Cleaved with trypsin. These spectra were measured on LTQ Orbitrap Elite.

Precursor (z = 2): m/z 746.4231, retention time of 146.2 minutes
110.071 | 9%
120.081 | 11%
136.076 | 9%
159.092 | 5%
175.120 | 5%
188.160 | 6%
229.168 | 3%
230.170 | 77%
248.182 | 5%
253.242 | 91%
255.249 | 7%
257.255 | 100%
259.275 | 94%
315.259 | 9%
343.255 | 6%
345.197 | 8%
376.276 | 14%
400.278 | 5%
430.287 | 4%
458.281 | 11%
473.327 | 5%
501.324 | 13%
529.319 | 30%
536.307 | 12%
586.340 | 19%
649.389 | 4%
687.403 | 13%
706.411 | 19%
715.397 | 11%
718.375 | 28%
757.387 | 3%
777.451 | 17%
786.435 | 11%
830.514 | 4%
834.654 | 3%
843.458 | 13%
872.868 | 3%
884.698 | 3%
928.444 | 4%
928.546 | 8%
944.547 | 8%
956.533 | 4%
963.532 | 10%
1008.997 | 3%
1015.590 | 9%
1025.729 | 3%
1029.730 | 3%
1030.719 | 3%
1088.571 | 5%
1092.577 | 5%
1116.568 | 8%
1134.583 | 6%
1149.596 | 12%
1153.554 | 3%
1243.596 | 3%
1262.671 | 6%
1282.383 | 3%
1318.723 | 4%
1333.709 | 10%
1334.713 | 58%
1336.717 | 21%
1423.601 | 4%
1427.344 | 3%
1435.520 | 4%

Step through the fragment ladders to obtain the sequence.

At charge 2+, a precursor m/z of 746.4231 gives a neutral mass of 1490.832 Da.

From the C-terminus, the y series, with water plus one proton (19.018) as its origin:
y1 376.276: +357.258 = K(+229.16)
y2 536.307: +160.031 = C(+57.02)
y3 649.389: +113.082 = L/I
y4 706.411: +57.022 = G
y5 777.451: +71.040 = A
y6 963.532: +186.081 = W
y7 1092.577: +129.045 = E
y8 1149.596: +57.019 = G
The last y ion falls 342.24 short of MH+, which corresponds to L/I with the terminal +229.16

Stepping through the b ions from the N-terminus, beginning from a proton (1.007):
b1 343.255: +342.248 = L/I with the terminal +229.16
b2 400.278: +57.023 = G
b3 529.319: +129.041 = E
b4 715.397: +186.078 = W
b5 786.435: +71.038 = A
b6 843.458: +57.023 = G
b7 956.533: +113.075 = L/I
b8 1116.568: +160.035 = C(+57.02)
Final b -> MH+ less water: 357.26 = K(+229.16)

Assigned peptide [TMT6plex]-LGEWAGLC[Carbamidomethyl]K[TMT6plex], theoretical mass 1490.832 Da. The mass differences alone cannot distinguish L from I.

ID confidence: confident, 99%
Labelled peaks:
376.276 y1
536.307 y2
649.389 y3
706.411 y4
777.451 y5
963.532 y6
1092.577 y7
1149.596 y8
343.255 b1
400.278 b2
529.319 b3
715.397 b4
786.435 b5
843.458 b6
956.533 b7
1116.568 b8
345.197 y4-NH3 2+
315.259 a1
501.324 a3
687.403 a4
928.546 a7
1088.571 a8
159.092 imm. W
230.170 cleaved tag